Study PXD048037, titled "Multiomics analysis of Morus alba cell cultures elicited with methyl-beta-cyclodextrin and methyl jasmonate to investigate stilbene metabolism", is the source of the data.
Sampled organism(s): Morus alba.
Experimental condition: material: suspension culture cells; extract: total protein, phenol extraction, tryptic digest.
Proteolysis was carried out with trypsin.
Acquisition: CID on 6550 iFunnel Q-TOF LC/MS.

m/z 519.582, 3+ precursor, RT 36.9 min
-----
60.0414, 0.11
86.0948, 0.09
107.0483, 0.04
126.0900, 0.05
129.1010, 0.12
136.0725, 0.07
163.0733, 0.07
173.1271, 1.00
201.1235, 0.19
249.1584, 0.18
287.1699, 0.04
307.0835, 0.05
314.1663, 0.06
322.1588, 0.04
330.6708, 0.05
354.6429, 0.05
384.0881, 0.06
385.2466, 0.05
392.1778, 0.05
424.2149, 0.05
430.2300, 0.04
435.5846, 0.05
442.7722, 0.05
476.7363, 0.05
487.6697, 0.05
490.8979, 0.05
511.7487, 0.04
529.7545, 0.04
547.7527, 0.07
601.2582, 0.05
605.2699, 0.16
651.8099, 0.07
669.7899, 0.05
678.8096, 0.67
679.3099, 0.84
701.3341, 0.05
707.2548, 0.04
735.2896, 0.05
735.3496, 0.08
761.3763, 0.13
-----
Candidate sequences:
- SLFDKDGDGC(cam)ITTK | more likely than not, 70%
Ions assigned: immonium L/I at 86.09 | y1-18 at 129.10 | a2 at 173.13 | b2 at 201.12 | y10^2+ at 547.75 | y11^2+ at 605.27 | y12^2+ at 678.81 | y12^2+ iso1 at 679.31 | y13^2+ at 735.35